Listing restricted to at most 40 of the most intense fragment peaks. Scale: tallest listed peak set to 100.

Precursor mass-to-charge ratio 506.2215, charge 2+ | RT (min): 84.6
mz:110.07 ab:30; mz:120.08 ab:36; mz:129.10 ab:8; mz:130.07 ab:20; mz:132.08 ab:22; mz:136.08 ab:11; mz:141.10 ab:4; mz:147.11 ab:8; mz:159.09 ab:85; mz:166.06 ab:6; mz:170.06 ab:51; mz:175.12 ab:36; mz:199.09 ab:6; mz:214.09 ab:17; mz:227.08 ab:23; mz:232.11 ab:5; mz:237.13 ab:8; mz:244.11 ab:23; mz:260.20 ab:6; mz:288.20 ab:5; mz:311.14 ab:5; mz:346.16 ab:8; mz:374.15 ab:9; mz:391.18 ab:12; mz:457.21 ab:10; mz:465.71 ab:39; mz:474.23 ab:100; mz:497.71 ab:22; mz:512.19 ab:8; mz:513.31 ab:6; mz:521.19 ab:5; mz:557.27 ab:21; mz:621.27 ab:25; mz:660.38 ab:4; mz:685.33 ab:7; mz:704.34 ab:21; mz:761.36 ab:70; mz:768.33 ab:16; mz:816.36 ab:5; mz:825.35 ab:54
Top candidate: WGFM[Oxidation]PSDR
Confidence: high, 99%
Lower-ranked matches: nothing close
Modified residues: oxidation on M4 | Mass error: +0.4 ppm | Order not shown by the fragments: P5-D7
Annotation: 120.08 [immonium F], 159.09 [immonium W], 175.12 [y1+], 244.11 [b2+], 311.14 [y5++], 391.18 [b3+], 457.21 [y4-NH3+], 474.23 [y4+], 497.71 [precursor-NH3++], 557.27 [y5-CH4SO+], 621.27 [y5+], 704.34 [y6-CH4SO+], 761.36 [y7-CH4SO+], 768.33 [y6+], 825.35 [y7+]

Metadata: The biological source of the sample is Homo sapiens. Frag. method: HCD.